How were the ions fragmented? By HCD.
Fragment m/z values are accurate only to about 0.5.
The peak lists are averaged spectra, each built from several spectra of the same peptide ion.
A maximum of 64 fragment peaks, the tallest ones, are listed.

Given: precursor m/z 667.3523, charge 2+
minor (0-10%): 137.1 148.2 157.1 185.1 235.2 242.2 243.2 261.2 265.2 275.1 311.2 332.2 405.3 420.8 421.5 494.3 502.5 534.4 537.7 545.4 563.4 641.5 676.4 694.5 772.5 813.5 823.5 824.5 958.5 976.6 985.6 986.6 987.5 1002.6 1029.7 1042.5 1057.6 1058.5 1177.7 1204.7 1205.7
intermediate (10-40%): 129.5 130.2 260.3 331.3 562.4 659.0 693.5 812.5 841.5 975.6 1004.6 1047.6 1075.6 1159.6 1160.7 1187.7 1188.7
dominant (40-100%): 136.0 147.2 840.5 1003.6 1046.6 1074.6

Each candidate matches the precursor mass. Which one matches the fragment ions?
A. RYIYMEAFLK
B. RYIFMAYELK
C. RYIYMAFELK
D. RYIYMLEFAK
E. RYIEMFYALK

Option E.

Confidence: 0.99
Identified fragments:
- y1, 147.2
- y2, 260.3
- y3, 331.3
- y4, 494.3
- y5, 641.5
- y6, 772.5
- y9, 1177.7
- b4, 562.4
- b5, 693.5
- b6, 840.5
- b7, 1003.6
- b8, 1074.6
- b9, 1187.7
- y1-17, 130.2
- y2-18, 242.2
- b4-17, 545.4
- b5-17, 676.4
- b6-17, 823.5
- b7-18, 985.6
- b7-17, 986.6
- b8-17, 1057.6
- a3, 405.3
- a4, 534.4
- a6, 812.5
- a7, 975.6
- Y immonium, 136.0
- b4 iso1, 563.4
- b5 iso1, 694.5
- b6-17 iso1, 824.5
- b6 iso1, 841.5
- b7-17 iso1, 987.5
- b7 iso1, 1004.6
- b8-17 iso1, 1058.5
- b8 iso1, 1075.6
- b9 iso1, 1188.7